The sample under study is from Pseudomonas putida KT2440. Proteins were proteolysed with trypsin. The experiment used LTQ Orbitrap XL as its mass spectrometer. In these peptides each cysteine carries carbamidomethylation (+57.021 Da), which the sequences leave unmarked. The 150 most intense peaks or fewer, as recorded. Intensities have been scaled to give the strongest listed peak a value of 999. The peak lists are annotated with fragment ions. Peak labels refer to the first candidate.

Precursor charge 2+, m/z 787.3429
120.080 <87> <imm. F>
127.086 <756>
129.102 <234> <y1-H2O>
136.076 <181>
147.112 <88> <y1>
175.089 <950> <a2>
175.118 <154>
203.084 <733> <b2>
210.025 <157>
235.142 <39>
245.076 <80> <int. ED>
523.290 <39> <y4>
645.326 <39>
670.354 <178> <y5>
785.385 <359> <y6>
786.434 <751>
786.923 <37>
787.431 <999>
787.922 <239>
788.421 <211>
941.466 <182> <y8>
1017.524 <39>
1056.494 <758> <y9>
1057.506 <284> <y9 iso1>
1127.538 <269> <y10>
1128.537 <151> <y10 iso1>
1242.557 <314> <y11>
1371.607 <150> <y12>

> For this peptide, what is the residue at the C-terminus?
Lysine (K).

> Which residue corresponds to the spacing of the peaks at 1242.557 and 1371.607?
Delta = 129.050; match: glutamate (E) (residue mass 129.043).

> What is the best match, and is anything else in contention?
AMEDAN(deam)GVDFTQFK (confidence 0.99)

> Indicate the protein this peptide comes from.
Aminopeptidase N (pepN, Q88LB8), residues 430 to 443.

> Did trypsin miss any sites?
None were missed.

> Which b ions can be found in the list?
b2.

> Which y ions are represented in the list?
y1, y4, y5, y6, y8, y9, y10, y11 and y12.